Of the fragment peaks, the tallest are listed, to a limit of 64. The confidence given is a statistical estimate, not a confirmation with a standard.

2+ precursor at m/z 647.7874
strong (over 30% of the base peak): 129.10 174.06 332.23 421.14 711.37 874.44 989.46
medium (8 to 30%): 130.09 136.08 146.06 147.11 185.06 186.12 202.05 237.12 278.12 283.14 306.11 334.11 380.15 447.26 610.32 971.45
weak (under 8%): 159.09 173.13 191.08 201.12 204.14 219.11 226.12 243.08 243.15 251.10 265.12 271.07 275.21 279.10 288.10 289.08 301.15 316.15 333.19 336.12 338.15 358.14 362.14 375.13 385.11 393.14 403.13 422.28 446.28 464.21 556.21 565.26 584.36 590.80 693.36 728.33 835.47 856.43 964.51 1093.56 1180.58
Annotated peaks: 989.46 [y8], 129.10 [y1-H2O], 711.37 [y6], 874.44 [y7], 332.23 [y3], 421.14 [b3], 610.32 [y5], 306.11 [b2], 136.08 [Imm-Y], 147.11 [y1], 186.12 [int. GK], 447.26 [y4], 130.09 [y1-NH3], 380.15 [int. DYT], 278.12 [a2], 971.45 [y8-H2O], 334.11 [int. W(+31.99)D], 237.12 [int. YT-CO], 275.21 [y2], 159.09 [Imm-W], 362.14 [int. DYT-H2O], 403.13 [b3-H2O], 856.43 [y7-H2O], 251.10 [int. DY-CO], 279.10 [int. DY], 301.15 [int. DGK], 265.12 [int. YT], 288.10 [b2-H2O], 464.21 [int. YDGK], 393.14 [a3], 693.36 [y6-H2O], 336.12 [int. YDG]
Interpretation: SW(+31.99)DYTYDGKK - 0.90
Modifications: dioxidation on W2
Chemical formula: C58H79N13O21
Explained intensity: 67%
Bonds covered: 8 of 9
From protein: AT4G23670 protein (At4g23670, Q9SUR0)
Observed mass: 1293.560 Da

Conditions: Sampled organism(s): Arabidopsis thaliana. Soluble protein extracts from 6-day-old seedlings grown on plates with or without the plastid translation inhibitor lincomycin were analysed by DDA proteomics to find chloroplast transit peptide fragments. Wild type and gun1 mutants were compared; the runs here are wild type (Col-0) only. Recorded for this sample: strain: Col-0; genotype: wild type; material: seedlings (cotyledons); treatment: lincomycin; time: 6 days after sowing; extract: soluble protein fraction. Proteolysis: trypsin. For these measurements the instrument was Q Exactive.